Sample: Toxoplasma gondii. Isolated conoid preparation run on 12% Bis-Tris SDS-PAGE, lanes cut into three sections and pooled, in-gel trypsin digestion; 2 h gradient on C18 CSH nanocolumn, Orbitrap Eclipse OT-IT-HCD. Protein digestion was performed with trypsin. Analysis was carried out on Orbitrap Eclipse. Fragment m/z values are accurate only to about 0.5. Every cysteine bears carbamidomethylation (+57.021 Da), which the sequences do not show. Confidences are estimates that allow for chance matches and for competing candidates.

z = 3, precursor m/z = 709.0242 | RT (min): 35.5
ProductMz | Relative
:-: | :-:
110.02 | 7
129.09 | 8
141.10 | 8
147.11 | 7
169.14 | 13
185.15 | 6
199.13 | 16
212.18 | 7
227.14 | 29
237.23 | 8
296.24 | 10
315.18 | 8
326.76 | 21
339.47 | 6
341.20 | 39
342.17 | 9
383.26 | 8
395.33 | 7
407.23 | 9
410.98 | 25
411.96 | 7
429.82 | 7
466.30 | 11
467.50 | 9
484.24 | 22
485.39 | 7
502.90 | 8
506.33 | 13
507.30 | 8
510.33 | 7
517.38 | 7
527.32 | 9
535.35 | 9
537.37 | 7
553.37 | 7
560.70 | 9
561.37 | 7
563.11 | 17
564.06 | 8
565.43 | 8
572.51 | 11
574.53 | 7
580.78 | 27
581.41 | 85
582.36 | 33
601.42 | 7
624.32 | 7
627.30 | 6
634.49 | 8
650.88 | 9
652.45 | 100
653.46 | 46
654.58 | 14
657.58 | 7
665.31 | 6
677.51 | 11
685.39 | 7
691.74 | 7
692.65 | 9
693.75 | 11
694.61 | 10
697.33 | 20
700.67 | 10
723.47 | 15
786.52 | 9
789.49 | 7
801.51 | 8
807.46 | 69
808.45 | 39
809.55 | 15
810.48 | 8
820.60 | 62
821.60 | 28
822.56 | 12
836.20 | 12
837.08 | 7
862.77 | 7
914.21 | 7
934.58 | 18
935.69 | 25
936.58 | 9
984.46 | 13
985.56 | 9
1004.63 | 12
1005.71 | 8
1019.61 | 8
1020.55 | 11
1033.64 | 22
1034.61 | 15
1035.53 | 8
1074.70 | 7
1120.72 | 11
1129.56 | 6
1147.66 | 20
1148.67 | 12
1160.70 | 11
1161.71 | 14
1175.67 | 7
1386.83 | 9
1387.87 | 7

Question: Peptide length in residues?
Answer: 21 amino acid residues.

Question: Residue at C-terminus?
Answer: K = lysine.

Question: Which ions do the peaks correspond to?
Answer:
147.11: y1
383.26: y3
484.24: y4
652.45: y6
326.76: y6^2+
723.47: y7
820.60: y8
410.98: y8^2+
934.58: y9
1160.70: y11
580.78: y11^2+
1386.83: y13
935.69: y18^2+
984.46: y19^2+
553.37: b6
624.32: b7
466.30: y4-H2O
537.37: y5-H2O
634.49: y6-H2O
141.10: b2-H2O
535.35: b6-H2O
110.02: Imm-H
485.39: y4 isotope
1387.87: y13 isotope

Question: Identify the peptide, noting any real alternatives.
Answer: ASPPTVADPEPENPAPATHVK
Probability correct: 99%

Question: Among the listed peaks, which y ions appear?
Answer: y1, y3, y4, y6, y7, y8, y9, y11, y13, y18 and y19.

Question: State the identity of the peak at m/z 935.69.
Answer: Ion: y18^2+. m/z: 935.69. Corresponds to the last 18 residues (PTVADPEPENPAPATHVK), charge 2+.

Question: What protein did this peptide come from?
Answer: Uncharacterized protein (TGME49_238380, A0A125YKM9), residues 140 to 160.

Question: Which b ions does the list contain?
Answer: b6 and b7.